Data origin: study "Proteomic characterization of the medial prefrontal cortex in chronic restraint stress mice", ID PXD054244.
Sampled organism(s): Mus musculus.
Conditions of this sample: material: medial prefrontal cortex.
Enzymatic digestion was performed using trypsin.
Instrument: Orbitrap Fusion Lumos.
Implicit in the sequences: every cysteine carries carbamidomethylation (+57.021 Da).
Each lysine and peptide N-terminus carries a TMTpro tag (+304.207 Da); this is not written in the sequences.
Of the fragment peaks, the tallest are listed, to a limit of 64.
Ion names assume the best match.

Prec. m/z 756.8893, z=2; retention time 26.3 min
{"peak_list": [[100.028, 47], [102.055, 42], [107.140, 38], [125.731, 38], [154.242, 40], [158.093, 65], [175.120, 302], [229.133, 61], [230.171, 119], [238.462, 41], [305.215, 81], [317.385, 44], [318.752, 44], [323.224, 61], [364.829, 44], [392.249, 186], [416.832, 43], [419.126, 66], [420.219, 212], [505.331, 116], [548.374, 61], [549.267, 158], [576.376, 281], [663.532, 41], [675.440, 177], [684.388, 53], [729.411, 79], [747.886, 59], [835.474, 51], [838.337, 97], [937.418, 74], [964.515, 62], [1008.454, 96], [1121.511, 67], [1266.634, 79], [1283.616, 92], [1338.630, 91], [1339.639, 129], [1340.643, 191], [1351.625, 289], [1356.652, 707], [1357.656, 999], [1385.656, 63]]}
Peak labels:
y1: 175.120
b3: 576.376
y4: 420.219
b10 M+2: 1340.643
b1: 392.249
b4: 675.440
y5: 549.267
b10 M+1: 1339.639
b2: 505.331
y7: 838.337
y9: 1008.454
b10: 1338.630
whole tag: 305.215
y8: 937.418
y10: 1121.511
int CEE: 419.126
y1-17: 158.093
b6: 964.515
a3: 548.374
y2-17: 229.133
precursor-18^2: 747.886
b5: 835.474
immonium E: 102.055
Shortlist: {"SLAVCEESSAR": "99%"}
Modified residues: only the fixed ones | Elemental formula: C55[13C]7H106N16[15N]2O23S | Monoisotopic mass: 1511.7574 Da | Error: +4.4 ppm | Share of listed intensity explained: 48% | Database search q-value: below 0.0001 | Protein match: cAMP-regulated phosphoprotein 21 (Arpp21, Q9DCB4) | Stretches of unproven order: S8-A10